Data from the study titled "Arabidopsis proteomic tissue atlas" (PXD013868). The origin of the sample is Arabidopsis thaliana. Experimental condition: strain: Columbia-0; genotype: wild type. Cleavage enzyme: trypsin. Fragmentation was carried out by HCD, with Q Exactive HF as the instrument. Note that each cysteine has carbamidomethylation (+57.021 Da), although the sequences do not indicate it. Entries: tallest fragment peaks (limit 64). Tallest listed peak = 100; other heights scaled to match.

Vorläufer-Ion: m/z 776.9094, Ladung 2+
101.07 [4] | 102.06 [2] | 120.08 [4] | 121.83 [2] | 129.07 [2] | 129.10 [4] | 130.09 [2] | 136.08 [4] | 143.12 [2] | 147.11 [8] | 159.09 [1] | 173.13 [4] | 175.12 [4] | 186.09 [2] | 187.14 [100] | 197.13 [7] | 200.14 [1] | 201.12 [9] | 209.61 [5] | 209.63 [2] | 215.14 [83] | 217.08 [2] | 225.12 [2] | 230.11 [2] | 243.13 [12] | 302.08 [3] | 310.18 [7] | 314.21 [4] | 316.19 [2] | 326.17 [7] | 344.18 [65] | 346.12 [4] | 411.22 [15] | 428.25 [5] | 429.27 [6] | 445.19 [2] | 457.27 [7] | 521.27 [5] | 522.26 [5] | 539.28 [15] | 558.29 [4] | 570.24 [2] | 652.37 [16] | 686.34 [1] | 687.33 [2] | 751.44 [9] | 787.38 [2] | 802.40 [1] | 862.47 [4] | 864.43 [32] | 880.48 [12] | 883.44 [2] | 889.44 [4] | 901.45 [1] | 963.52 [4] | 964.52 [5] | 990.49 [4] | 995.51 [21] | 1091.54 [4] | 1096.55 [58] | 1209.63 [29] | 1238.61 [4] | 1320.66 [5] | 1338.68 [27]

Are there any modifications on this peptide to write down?
No, nothing to report.

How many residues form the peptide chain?
13 amino acid residues.

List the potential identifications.
TLEITDEVLQTYK
Estimated confidence: 0.98

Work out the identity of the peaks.
imm Q	101.07
imm E	102.06
y1-H2O	129.10
y1-NH3	130.09
imm Y	136.08
y1	147.11
a2	187.14
b2-H2O	197.13
b2	215.14
internal TD	217.08
internal LE-H2O	225.12
internal QT	230.11
internal LE	243.13
y2	310.18
a3	316.19
b3-H2O	326.17
b3	344.18
internal TDE	346.12
y3	411.22
a4	429.27
internal TDEV	445.19
b4	457.27
y4-H2O	521.27
y4-NH3	522.26
y4	539.28
y5	652.37
y6	751.44
y7-H2O	862.47
y7	880.48
b8-H2O	883.44
b8	901.45
y8	995.51
y9	1096.55
y10	1209.63
y11-H2O	1320.66
y11	1338.68

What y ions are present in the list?
y1, y2, y3, y4, y5, y6, y7, y8, y9, y10 and y11.